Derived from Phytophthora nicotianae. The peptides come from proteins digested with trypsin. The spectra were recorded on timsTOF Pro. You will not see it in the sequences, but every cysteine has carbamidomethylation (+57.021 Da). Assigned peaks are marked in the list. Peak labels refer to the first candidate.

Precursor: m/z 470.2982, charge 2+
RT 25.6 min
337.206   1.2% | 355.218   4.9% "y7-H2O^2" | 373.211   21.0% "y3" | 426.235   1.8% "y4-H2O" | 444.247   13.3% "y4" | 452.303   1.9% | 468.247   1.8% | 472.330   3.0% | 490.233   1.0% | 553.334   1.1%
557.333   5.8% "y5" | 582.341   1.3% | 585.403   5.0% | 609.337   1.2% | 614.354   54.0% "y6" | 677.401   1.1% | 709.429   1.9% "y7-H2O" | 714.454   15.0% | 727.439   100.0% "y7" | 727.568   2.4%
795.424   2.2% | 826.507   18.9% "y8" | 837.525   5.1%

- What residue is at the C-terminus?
  That is lysine (K).

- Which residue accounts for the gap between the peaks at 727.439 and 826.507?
  Observed 99.068, residue mass 99.068, matched to valine (V).

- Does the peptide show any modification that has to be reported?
  The answer is no.

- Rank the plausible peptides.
  LVLGLAPEK
Probability: 99%